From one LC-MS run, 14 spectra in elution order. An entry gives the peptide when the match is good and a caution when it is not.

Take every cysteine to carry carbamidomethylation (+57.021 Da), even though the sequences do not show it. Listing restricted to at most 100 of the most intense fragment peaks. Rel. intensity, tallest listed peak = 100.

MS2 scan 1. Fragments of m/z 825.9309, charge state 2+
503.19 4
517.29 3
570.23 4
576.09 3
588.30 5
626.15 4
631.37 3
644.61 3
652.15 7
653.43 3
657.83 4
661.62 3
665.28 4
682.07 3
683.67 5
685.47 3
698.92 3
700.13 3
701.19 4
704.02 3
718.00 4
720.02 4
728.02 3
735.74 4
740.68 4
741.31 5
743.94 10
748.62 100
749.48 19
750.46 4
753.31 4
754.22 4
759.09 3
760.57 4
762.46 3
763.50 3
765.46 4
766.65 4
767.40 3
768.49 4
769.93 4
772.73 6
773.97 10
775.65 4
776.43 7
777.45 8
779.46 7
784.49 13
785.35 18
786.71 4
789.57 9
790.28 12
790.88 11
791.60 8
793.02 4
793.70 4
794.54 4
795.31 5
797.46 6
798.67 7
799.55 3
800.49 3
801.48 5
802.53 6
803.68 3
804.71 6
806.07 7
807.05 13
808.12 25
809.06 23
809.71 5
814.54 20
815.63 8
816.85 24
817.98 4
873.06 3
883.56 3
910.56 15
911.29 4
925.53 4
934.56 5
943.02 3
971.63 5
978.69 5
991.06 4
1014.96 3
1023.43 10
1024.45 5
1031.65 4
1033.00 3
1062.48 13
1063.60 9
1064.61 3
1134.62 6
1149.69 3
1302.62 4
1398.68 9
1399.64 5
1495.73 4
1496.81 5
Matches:
* GPPPPAAPSAPLFSTDK picked at isotope +1 [25%]
Peaks accounted for: b6 at 517.29, b7-H2O at 570.23, b7 at 588.30, b8 at 685.47, y15 2+ at 748.62, y7-NH3 at 790.28, y10 at 1062.48, y10 13C at 1063.60, y14 at 1398.68, y14 13C at 1399.64, y15 at 1495.73

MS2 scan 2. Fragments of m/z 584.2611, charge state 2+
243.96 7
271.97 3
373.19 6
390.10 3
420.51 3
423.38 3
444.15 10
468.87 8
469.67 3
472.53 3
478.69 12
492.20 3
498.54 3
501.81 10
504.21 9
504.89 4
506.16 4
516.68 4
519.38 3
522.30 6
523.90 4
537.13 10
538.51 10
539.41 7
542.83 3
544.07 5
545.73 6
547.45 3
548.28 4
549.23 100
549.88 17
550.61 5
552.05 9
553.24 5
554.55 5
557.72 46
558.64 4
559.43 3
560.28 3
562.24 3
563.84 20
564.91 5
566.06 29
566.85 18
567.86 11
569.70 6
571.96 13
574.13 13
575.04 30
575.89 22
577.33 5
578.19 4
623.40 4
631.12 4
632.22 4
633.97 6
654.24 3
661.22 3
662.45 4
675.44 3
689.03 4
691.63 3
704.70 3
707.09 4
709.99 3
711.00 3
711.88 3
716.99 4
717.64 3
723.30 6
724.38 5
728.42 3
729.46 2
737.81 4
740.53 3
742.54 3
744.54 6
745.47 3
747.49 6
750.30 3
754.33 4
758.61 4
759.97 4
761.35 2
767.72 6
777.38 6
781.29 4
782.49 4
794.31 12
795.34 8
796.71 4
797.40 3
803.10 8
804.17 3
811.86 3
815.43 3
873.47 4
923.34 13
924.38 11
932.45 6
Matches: unidentified

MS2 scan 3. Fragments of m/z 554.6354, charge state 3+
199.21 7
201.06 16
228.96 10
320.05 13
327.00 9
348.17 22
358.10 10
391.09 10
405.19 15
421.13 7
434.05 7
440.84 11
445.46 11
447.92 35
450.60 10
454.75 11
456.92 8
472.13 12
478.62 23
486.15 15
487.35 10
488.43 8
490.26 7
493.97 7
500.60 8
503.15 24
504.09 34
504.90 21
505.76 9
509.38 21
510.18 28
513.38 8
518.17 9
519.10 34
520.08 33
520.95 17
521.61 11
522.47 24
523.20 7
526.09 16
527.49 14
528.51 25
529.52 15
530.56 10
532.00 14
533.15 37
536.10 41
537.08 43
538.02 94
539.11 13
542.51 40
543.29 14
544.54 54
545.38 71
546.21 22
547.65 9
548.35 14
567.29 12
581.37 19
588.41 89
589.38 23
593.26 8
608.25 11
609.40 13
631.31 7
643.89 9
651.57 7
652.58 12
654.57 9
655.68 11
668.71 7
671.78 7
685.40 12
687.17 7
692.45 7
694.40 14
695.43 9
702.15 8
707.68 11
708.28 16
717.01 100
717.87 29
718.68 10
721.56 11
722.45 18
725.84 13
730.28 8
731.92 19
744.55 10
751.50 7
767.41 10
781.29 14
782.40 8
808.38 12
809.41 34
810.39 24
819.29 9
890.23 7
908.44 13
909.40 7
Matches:
* DIEQPALIPHISEAK picked at isotope +1 [99%]
PTMs: none | Calculated mass: 1659.8832 Da | Explained intensity: 21% | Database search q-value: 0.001 | Order taken from the database: D1-I2, P5-A6, P9-I11, S12-E13, A14-K15
Peaks accounted for: a2 or y2-NH3 at 201.06, b3 at 358.10, y4 at 434.05, b8 2+ at 440.84, y8 2+ at 447.92, b4 at 486.15, y9 2+ at 504.09, y11 2+ at 588.41, y12 2+ at 652.58, y13 2+ at 717.01, b13 2+ at 722.45, b7 at 767.41, y7 at 781.29, y7 13C at 782.40

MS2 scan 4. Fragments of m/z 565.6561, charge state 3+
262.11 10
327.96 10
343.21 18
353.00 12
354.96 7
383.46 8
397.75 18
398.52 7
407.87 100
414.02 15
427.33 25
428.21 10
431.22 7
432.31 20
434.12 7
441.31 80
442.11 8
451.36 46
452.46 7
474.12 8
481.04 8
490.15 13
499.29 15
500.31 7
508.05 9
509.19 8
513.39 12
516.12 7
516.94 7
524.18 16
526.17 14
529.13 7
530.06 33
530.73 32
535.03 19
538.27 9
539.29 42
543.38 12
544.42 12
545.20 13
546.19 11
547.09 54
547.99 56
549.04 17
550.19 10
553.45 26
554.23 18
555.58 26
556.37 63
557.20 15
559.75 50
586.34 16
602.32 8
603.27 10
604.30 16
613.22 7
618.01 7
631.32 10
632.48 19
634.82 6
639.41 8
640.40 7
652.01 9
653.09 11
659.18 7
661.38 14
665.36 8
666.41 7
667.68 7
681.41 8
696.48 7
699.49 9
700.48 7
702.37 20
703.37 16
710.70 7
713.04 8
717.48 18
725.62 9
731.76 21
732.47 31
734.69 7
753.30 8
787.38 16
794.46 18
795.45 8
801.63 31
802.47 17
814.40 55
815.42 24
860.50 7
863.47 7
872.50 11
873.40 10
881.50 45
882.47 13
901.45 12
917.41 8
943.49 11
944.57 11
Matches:
* LRPLGSGLSPN(deam)GLGLSR [85%]
PTMs: deamidation on N11 | Calculated mass: 1693.9475 Da | Explained intensity: 37% | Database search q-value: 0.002 | Order taken from the database: L1-G7, P10-N11, G14-L15, S16-R17
Peaks accounted for: y2 at 262.11, b8 2+ at 397.75, y8 2+ at 407.87, y4 at 432.31, b9 2+ at 441.31, y9 2+ at 451.36, y10 2+ at 508.05, y5 at 545.20, b11 2+ at 547.09, precursor-H2O 3+ at 559.75, y6 at 602.32, b13 2+ at 632.48, b7 at 681.41, y7 or b15 2+ at 717.48, b8 at 794.46, b8 13C at 795.45, y8 at 814.40, y8 13C at 815.42, b9-H2O at 863.47, b9 at 881.50, b9 13C at 882.47, y9 at 901.45

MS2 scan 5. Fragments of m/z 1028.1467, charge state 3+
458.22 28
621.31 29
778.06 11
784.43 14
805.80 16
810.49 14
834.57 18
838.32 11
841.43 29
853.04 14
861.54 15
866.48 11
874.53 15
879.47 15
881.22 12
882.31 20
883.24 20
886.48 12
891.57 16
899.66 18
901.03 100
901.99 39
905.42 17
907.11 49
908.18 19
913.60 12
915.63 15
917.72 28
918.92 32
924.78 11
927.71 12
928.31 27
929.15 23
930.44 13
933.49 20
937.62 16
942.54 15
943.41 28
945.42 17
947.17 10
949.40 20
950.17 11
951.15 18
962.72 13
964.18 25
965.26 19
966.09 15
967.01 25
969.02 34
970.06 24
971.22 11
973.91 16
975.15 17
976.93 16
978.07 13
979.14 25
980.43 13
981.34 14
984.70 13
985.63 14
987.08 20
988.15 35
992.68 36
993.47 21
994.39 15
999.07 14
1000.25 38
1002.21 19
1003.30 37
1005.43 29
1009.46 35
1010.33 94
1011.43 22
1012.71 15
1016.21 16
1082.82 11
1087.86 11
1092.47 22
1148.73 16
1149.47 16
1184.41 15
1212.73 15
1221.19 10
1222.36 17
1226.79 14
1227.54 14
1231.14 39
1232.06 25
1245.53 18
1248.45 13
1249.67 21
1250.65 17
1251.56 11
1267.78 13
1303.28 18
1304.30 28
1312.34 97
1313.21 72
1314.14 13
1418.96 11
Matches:
* CVSAGHPACSGVPETVIITDMNYYPVSR picked at isotope +2 [60%]
Peaks accounted for: y4 at 458.22, y5 at 621.31, y6 at 784.43, y15 2+ at 901.03, b18 2+ at 918.92, y16 2+ at 949.40, b19 2+ at 969.02, y17 2+ at 999.07, b10-H2O at 1009.46, y10 at 1245.53, b24 2+ at 1312.34

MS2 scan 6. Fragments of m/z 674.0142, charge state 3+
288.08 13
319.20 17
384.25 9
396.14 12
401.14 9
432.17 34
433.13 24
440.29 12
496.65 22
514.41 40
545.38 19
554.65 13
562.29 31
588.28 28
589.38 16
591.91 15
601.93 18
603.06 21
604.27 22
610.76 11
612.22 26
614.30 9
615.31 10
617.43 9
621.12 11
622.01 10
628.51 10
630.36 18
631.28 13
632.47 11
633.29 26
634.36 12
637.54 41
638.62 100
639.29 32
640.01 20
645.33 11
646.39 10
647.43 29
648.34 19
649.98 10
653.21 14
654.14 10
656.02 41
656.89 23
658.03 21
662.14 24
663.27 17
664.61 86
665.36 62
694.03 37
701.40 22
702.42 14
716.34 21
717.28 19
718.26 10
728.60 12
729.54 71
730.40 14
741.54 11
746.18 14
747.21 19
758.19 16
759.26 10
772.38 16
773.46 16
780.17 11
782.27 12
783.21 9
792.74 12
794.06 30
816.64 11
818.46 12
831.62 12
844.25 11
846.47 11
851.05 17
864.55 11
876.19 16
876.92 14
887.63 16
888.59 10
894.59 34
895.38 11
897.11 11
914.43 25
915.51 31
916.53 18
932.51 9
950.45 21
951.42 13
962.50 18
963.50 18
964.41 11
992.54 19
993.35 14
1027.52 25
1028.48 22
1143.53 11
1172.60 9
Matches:
* REYADFPLPIALAENSGR picked at isotope +1 [99%]
PTMs: none | Calculated mass: 2018.0221 Da | Explained intensity: 26% | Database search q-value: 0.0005 | Order taken from the database: R1-F6, G17-R18
Peaks accounted for: y3 at 319.20, b3-NH3 at 432.17, b7 2+ at 440.29, y10 2+ at 514.41, b9 2+ at 545.38, y5 at 562.29, b10 2+ at 601.93, y6 at 633.29, y6 13C at 634.36, b11 2+ at 637.54, b12 2+ at 694.03, b13 2+ at 729.54, y7 at 746.18, b6 at 782.27, b14 2+ at 794.06, b15 2+ at 851.05, b16 2+ at 894.59, b8 at 992.54, b8 13C at 993.35, y10 at 1027.52

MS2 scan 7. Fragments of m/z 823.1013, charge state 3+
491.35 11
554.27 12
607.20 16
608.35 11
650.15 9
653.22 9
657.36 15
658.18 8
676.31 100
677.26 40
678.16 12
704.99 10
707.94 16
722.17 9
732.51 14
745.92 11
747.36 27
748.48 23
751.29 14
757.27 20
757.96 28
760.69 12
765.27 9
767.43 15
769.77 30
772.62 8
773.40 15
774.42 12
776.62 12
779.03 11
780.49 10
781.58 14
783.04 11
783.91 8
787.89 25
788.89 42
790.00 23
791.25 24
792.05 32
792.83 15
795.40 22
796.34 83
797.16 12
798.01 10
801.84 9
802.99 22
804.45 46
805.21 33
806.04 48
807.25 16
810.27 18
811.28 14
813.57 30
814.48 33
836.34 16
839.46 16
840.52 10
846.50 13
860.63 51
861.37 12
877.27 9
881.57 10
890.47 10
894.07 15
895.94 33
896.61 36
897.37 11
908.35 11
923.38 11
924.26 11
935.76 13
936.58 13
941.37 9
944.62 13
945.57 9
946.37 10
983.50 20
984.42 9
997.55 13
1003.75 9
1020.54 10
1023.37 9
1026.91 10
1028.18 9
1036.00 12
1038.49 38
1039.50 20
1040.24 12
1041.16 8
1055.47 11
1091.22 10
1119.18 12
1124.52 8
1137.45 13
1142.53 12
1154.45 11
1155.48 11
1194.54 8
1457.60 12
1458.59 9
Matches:
* VNQIVVDAPAEILTNAAAPPDGYK picked at isotope +1 [55%]
Peaks accounted for: b5 at 554.27, y6 at 676.31, y6 13C at 677.26, b14 2+ at 732.51, y7 at 747.36, y16 2+ at 814.48, b8 at 839.46, b8 13C at 840.52, b17 2+ at 860.63, b18 2+ at 895.94, b9 at 936.58, b19 2+ at 944.62

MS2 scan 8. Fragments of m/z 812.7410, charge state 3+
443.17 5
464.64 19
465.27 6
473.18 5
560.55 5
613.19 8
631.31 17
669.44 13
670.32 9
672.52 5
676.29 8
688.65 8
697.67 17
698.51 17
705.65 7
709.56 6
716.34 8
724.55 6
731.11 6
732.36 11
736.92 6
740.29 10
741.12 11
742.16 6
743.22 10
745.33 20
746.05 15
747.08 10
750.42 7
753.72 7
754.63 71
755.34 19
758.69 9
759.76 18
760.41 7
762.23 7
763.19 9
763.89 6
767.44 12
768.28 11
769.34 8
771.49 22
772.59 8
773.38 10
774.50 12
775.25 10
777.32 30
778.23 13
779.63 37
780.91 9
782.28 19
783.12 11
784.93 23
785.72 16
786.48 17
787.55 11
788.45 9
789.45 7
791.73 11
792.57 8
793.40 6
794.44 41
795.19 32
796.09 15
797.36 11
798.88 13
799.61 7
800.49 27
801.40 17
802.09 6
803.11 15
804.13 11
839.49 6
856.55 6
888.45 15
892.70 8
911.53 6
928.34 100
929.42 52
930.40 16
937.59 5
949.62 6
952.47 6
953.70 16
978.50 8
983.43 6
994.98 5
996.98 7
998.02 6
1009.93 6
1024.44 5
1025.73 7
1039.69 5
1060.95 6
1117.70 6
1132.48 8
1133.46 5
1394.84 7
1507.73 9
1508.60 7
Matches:
* TVLESPPPAQLFGGIPDPDEEAR picked at isotope +1 [90%]
PTMs: none | Calculated mass: 2434.2016 Da | Explained intensity: 25% | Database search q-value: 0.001 | Order taken from the database: T1-E4, P8-G13, P18-R23
Peaks accounted for: b4 at 443.17, b13 2+ at 669.44, y6 at 716.34, b7 at 724.55, b15 2+ at 754.63, b16 2+ at 803.11, y16 2+ at 856.55, y8 at 928.34, y8 13C at 929.42, y18 2+ at 953.70, y19 2+ at 996.98, y9-NH3 at 1024.44, b14 at 1394.84, b15 at 1507.73, b15 13C at 1508.60

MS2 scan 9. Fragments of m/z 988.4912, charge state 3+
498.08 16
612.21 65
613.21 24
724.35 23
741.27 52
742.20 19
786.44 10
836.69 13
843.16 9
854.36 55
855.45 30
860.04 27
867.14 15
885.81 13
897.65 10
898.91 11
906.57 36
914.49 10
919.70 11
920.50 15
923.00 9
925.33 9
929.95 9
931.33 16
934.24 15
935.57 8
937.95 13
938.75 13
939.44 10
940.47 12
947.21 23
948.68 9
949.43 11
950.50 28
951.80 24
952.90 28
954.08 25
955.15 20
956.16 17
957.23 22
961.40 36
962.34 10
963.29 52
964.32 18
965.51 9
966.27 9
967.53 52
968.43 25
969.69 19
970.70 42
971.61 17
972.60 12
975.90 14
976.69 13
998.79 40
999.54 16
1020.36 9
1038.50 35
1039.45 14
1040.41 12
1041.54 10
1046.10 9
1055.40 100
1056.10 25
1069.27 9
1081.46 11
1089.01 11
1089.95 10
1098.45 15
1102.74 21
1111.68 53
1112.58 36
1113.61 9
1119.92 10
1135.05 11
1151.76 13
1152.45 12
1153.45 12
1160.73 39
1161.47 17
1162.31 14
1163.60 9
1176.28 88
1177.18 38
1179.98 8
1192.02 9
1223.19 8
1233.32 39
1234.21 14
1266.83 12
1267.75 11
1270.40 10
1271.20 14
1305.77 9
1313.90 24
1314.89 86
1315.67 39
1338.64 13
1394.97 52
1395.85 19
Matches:
* EACGIKPEQVEVTDAALLALIENYCR picked at isotope +1 [99%]
PTMs: only the fixed ones | Calculated mass: 2961.4576 Da | Explained intensity: 42% | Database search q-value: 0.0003 | Order taken from the database: E1-L17
Peaks accounted for: y4 at 612.21, y4 13C at 613.21, y5 at 741.27, y5 13C at 742.20, y6 at 854.36, y6 13C at 855.45, b17 2+ at 906.57, y7-H2O at 949.43, b18 2+ at 963.29, y7 at 967.53, y7 13C at 968.43, b19 2+ at 998.79, y8 at 1038.50, b20 2+ at 1055.40, b21 2+ at 1111.68, b22 2+ at 1176.28, b23 2+ at 1233.32, b24 2+ at 1314.89, b25 2+ at 1394.97

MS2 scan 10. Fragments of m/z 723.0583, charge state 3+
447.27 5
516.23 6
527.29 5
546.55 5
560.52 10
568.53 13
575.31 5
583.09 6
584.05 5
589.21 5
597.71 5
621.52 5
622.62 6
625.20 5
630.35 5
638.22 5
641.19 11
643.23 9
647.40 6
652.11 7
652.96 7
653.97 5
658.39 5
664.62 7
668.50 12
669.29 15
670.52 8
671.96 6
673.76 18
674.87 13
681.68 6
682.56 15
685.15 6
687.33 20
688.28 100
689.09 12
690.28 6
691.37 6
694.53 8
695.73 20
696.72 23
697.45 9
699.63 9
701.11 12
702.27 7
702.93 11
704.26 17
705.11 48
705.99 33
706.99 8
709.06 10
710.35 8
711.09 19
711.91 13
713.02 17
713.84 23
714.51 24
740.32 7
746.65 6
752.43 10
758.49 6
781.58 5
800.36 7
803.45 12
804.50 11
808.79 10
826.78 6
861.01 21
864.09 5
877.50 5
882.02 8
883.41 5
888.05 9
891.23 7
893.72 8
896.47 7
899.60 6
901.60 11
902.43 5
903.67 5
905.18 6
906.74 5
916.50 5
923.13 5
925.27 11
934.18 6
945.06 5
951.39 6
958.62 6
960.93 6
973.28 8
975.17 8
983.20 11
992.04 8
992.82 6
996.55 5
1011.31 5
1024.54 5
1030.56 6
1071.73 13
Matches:
* LAYAEVLYTLGGLENLQTAK [90%]
PTMs: none | Calculated mass: 2166.1572 Da | Explained intensity: 10% | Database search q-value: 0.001 | Order taken from the database: L1-A2, Y3-V6, Y8-T9, E14-L16, T18-K20
Peaks accounted for: y4 at 447.27, y5 or b10-H2O 2+ at 560.52, b6 at 647.40, y13 2+ at 704.26, y7 at 803.45, b16 2+ at 861.01, y8 at 916.50, b17 2+ at 925.27, y18 2+ at 992.04, b9 at 1024.54, y10 at 1030.56

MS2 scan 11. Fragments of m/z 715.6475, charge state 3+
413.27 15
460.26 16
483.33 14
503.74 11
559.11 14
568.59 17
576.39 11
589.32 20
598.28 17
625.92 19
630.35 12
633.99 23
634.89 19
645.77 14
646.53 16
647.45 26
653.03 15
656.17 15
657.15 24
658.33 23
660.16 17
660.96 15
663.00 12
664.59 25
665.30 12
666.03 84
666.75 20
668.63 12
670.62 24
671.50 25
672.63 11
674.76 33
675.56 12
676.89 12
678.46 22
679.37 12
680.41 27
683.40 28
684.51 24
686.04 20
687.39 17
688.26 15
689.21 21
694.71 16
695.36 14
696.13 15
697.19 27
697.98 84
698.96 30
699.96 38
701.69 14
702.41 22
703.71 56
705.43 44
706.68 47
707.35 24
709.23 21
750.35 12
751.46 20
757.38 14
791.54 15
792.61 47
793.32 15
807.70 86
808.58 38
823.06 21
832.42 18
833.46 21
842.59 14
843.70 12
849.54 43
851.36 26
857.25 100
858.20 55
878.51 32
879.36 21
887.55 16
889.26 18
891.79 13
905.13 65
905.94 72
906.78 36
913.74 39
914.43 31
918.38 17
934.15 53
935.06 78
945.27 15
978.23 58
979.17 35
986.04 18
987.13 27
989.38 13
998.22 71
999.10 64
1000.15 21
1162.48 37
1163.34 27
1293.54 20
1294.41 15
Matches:
* SGLIDDM(ox)GIEDMMMEALEK picked at isotope +1 [75%]
* SGLIDDMGIEDM(ox)MMEALEK picked at isotope +1 [5%]
Peaks accounted for (top candidate): y4 at 460.26, y5 at 589.32, b12 2+ at 647.45, y11 2+ at 670.62, y7 at 851.36, b16 2+ at 878.51, y15 2+ at 887.55, b9 at 918.38, b17 2+ at 935.06, b11 at 1162.48, b11 13C at 1163.34, b12 at 1293.54, b12 13C at 1294.41

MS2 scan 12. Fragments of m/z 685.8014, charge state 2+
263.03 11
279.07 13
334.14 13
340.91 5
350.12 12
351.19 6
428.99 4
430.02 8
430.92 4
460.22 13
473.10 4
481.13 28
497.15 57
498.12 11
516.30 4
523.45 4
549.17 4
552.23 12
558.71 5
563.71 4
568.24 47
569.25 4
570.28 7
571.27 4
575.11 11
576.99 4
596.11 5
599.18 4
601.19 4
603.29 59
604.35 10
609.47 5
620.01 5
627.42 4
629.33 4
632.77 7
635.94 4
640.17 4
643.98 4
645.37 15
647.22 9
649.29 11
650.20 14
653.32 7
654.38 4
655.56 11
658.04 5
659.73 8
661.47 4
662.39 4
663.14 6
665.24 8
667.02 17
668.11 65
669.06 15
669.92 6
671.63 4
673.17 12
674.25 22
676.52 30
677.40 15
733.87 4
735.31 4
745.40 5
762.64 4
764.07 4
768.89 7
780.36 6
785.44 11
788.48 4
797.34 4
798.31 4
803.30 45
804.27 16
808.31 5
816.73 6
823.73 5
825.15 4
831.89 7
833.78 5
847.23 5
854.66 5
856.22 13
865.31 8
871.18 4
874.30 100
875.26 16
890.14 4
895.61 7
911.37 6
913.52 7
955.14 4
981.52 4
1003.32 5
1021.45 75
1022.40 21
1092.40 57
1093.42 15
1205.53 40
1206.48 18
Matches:
* ADCLDDLAFAIM(ox) [99%]
PTMs: oxidation on M12 | Calculated mass: 1369.5894 Da | Explained intensity: 47% | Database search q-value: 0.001 | Order taken from the database: A1-L4, D6-L7
Peaks accounted for: y2 at 279.07, y3 at 350.12, b4 at 460.22, y4 at 497.15, y4 13C at 498.12, y5 at 568.24, y5 13C at 569.25, b5 at 575.11, b7 at 803.30, b7 13C at 804.27, b8-H2O at 856.22, b8 at 874.30, b8 13C at 875.26, y8 at 911.37, b9-H2O at 1003.32, b9 at 1021.45, b9 13C at 1022.40, b10 at 1092.40, b10 13C at 1093.42, b11 at 1205.53, b11 13C at 1206.48

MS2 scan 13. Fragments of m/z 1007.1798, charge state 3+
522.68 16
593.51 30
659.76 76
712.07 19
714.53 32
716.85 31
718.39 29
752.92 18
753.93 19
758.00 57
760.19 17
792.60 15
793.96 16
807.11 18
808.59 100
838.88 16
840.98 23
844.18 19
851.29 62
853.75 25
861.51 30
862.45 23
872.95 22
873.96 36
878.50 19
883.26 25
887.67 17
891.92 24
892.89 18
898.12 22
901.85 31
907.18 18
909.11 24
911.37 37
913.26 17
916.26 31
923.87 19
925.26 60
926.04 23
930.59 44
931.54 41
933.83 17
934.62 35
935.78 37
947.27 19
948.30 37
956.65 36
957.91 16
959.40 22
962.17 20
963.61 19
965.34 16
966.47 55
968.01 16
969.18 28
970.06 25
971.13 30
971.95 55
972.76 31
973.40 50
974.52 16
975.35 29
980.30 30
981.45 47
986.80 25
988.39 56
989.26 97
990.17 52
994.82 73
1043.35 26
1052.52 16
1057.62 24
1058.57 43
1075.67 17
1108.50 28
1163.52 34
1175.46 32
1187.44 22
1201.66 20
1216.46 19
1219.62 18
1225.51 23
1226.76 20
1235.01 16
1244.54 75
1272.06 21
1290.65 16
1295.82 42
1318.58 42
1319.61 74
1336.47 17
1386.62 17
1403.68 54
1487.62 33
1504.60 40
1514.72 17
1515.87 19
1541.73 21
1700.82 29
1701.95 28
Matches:
* LDVMFNNAGISGALTPVPLGSLDLADFDR picked at isotope +1 [90%]
PTMs: none | Calculated mass: 3017.5168 Da | Explained intensity: 19% | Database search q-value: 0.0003 | Order taken from the database: L1-A8, I10-G12, P16-V17, P18-L19, G20-L22, D23-R29
Peaks accounted for: b15 2+ at 752.92, y14 2+ at 758.00, y15 2+ at 808.59, y7 at 851.29, b9 at 962.17, y21 2+ at 1057.62, b22-H2O 2+ or b10 at 1075.67, y10 at 1108.50, b12 at 1219.62, b13 at 1290.65, y12 at 1318.58, b14 at 1403.68, b15 at 1504.60, y14 at 1514.72, y14 13C at 1515.87, b17 at 1700.82, b17 13C at 1701.95

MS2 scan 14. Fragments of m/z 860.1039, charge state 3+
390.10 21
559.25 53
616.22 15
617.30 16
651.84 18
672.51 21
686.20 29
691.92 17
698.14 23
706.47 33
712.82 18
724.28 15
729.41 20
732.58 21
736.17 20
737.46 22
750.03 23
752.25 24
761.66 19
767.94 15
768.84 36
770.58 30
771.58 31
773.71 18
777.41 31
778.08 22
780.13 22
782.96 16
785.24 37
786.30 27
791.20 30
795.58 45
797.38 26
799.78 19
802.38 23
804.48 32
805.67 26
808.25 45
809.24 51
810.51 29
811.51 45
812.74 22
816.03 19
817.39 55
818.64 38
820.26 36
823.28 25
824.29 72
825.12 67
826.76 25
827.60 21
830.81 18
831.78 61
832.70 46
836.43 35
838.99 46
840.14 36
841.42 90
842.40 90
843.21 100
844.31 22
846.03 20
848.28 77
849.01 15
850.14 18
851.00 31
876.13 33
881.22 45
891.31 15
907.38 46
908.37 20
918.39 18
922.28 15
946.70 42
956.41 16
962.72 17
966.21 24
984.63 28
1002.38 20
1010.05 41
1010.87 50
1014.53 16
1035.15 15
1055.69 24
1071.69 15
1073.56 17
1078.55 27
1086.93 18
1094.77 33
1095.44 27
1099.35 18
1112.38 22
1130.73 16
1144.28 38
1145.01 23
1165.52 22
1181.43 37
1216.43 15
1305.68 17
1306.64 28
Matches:
* MLQPELM(ox)NDILGVSLSNFPDLSK picked at isotope +1 [30%]
* M(ox)LQPELMNDILGVSLSNFPDLSK picked at isotope +1 [25%]
Peaks accounted for (top candidate): y5 at 559.25, y6 at 706.47, b14-H2O 2+ at 770.58, y7 at 820.26, y8 at 907.38, y8 13C at 908.37, b8-NH3 at 956.41, b18 2+ at 1010.05, b22 2+ at 1216.43

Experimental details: Protease for the digest: trypsin. Fragmentation method: CID. MS2 resolution: low (0.5 m/z tolerance).